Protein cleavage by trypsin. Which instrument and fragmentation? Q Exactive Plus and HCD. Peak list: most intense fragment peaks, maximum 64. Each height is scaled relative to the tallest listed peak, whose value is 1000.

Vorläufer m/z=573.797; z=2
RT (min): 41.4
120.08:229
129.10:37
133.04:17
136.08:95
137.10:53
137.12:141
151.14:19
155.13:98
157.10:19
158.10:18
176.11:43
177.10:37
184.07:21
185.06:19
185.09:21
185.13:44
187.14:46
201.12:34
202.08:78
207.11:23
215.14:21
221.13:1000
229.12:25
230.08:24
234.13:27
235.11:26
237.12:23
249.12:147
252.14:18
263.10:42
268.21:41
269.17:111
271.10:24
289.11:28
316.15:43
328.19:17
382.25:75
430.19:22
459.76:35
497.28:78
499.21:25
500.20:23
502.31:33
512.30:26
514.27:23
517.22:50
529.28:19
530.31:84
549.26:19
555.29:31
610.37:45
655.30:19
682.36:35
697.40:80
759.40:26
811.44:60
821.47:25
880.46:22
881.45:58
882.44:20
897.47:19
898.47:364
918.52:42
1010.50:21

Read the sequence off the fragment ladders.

With m/z 573.797 and charge 2+, the precursor has a neutral mass of 1145.579 Da.

y series, read from the C-terminus, starting from water plus a proton (19.018):
y1 155.13: +136.11 = K(+8.01)
y2 269.17: +114.04 = N
y3 382.25: +113.08 = L/I
y4 497.28: +115.03 = D
y5 610.37: +113.09 = L/I
y6 697.40: +87.03 = S
y7 811.44: +114.04 = N
y8 898.47: +87.03 = S
Delta mass, final y ion to intact peptide (MH+): 248.12 = a gap consistent with F + T

Together the steps give [gap 248.12]SNSLDLNK(+8.01), with each open stretch written as its mass. Any L could be I.

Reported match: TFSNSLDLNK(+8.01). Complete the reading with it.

TF accounts for the 248.12 gap (calc. 248.116).
The whole peptide comes to 1145.581 Da, against 1145.579 measured.

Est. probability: 99%
Interpreted peaks: 221.13 is a(2) | 898.47 is y(8) | 120.08 is Imm-F | 249.12 is b(2) | 137.12 is y(1)-H2O | 269.17 is y(2) | 155.13 is y(1) | 697.40 is y(6) | 202.08 is internal SN | 497.28 is y(4) | 382.25 is y(3) | 811.44 is y(7) | 881.45 is y(8)-NH3 | 610.37 is y(5) | 316.15 is internal SLD | 201.12 is internal SL | 289.11 is internal SNS | 235.11 is internal FS | 229.12 is internal LD | 271.10 is internal SNS-H2O | 514.27 is y(9)-H2O^2 | 207.11 is internal FS-CO | 430.19 is internal NSLD | 880.46 is y(8)-H2O | 184.07 is internal SN-H2O | 252.14 is y(2)-NH3